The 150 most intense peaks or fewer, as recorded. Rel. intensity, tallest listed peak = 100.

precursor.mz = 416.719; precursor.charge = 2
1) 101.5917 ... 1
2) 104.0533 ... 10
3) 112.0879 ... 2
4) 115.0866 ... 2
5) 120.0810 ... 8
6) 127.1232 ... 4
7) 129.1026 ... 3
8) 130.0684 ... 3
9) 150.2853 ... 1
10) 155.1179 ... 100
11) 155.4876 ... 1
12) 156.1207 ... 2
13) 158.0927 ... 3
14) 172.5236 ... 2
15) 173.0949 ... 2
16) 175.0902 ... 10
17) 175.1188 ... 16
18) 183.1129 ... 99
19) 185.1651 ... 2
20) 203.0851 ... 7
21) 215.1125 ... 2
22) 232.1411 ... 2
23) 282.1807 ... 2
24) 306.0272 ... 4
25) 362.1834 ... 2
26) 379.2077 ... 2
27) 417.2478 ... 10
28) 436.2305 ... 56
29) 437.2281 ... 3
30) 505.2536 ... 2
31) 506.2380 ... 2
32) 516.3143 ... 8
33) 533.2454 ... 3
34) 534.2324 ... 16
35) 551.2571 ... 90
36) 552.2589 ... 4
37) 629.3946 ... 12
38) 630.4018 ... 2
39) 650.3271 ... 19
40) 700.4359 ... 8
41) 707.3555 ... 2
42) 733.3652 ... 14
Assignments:
immonium R-NH3: 112.0879
immonium F: 120.0810
y1-NH3: 158.0927
y1: 175.1188
y2-NH3: 215.1125
y2: 232.1411
y3-NH3: 362.1834
y3: 379.2077
y4: 436.2305
Shortlist:
#1 AVPEGFGR [95%]
Modifications: none; Elemental formula: C37H57N11O11; Cleavages seen: 4 of 7; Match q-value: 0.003; Organism: Homo sapiens; Precursor neutral mass: 831.423 Da; Order not shown by the fragments: A1-E4

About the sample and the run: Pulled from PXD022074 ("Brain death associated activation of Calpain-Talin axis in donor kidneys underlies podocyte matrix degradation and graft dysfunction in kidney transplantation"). Sample source (organism): Homo sapiens. Recorded for this sample: run type: fraction series; material: kidney cortex biopsy, pooled; fraction: gel slice 16. The digesting enzyme was trypsin. Mass spectrometer used: Q Exactive HF.